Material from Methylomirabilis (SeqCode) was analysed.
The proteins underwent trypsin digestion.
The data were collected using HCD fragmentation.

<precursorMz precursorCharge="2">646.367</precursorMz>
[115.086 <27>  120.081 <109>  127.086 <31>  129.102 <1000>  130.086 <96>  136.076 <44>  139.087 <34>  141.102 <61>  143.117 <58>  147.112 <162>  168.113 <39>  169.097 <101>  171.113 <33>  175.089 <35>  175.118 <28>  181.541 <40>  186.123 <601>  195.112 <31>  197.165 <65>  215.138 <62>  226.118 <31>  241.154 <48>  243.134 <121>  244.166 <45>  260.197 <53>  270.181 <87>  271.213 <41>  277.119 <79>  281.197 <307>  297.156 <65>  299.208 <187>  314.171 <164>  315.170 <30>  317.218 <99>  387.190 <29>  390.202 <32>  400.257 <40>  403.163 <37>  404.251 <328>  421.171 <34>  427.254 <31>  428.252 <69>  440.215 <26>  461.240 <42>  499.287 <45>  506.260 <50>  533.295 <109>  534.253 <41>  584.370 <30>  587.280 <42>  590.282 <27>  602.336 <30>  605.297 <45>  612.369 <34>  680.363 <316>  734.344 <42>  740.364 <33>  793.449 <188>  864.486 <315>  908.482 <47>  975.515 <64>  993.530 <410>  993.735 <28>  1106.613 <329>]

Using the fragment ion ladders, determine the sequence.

The 2+ precursor at m/z 646.367 corresponds to a neutral mass of 1290.719 Da.

The y-ion series, read from the C-terminus, with a start of 19.018 (water plus a proton):
y1 147.112: +128.094 = K
y2 260.197: +113.085 = L/I
y3 317.218: +57.021 = G
y4 404.251: +87.033 = S
y5 533.295: +129.044 = E
y6 680.363: +147.068 = F
y7 793.449: +113.086 = L/I
y8 864.486: +71.037 = A
y9 993.530: +129.044 = E
y10 1106.613: +113.083 = L/I
Last y -> MH+ (whole peptide): 185.11 = a gap (could be G + K, in either order)

The b ladder begins at 1.007 (a proton) and is read from the N-terminus:
b2 186.123: +185.116 = a gap (could be G + K, in either order)
b3 299.208: +113.085 = L/I
b4 428.252: +129.044 = E
b5 499.287: +71.035 = A
b6 612.369: +113.082 = L/I
b? 975.515: +363.146 = a gap of unknown composition
MH+ less water exceeds the last b ion by 298.20, corresponding to a gap of unknown composition

These steps get as far as [gap 185.116]LEALFESGLK, leaving the gaps open. I and L are not distinguished.

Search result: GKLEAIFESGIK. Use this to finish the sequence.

185.116: GK, 185.116 by calculation
Its calculated mass is 1290.718 Da, and the precursor gives 1290.719.

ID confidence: near certain
Fragment assignments: 129.102 (y1-H2O) | 186.123 (b2) | 993.530 (y9) | 1106.613 (y10) | 404.251 (y4) | 680.363 (y6) | 864.486 (y8) | 281.197 (b3-H2O) | 793.449 (y7) | 299.208 (b3) | 314.171 (int(LEA)) | 147.112 (y1) | 243.134 (int(LE)) | 120.081 (immonium F) | 533.295 (y5) | 169.097 (b2-NH3) | 317.218 (y3) | 130.086 (y1-NH3) | 277.119 (int(FE)) | 428.252 (b4) | 975.515 (b9) | 215.138 (int(LE-CO)) | 143.117 (int(GI-CO)) | 260.197 (y2) | 499.287 (b5) | 461.240 (int(EAIF)) | 271.213 (a3) | 400.257 (a4) | 168.113 (b2-H2O) | 612.369 (b6) | 421.171 (int(FESG)) | 171.113 (int(GI)) | 390.202 (int(IFE)) | 427.254 (int(LEAI)) | 387.190 (int(ESGI))